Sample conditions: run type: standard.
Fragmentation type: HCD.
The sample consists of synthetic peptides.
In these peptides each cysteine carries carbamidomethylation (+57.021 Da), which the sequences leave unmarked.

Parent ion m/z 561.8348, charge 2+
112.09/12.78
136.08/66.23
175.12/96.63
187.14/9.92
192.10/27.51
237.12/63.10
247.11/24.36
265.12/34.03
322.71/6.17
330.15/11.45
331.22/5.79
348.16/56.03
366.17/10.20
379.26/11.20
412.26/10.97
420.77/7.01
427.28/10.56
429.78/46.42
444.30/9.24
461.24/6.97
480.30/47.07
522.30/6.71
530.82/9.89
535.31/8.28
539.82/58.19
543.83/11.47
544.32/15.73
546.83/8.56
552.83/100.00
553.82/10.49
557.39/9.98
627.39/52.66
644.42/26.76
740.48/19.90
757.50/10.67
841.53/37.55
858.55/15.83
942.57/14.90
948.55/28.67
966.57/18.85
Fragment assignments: 112.09: R-NH3 immonium; 136.08: Y immonium; 175.12: y1; 237.12: a2; 247.11: b2-H2O; 265.12: b2; 322.71: y5²⁺; 331.22: y2; 348.16: b3-H2O; 366.17: b3; 379.26: y6²⁺; 420.77: y7-H2O²⁺; 427.28: y3-NH3; 429.78: y7²⁺; 444.30: y3; 461.24: b4-H2O; 480.30: y8²⁺; 552.83: precursor-H2O²⁺; 557.39: y4; 627.39: y5-NH3; 644.42: y5; 740.48: y6-NH3; 757.50: y6; 841.53: y7-NH3; 858.55: y7; 942.57: y8-NH3; 948.55: b8
Best hit: YTTLSLLRR
ID confidence: 99%
PTMs: none | Precursor error: -0.6 ppm | Backbone bonds with an ion: 8 of 8 | Neutral mass: 1121.655 Da | Order not shown by the fragments: none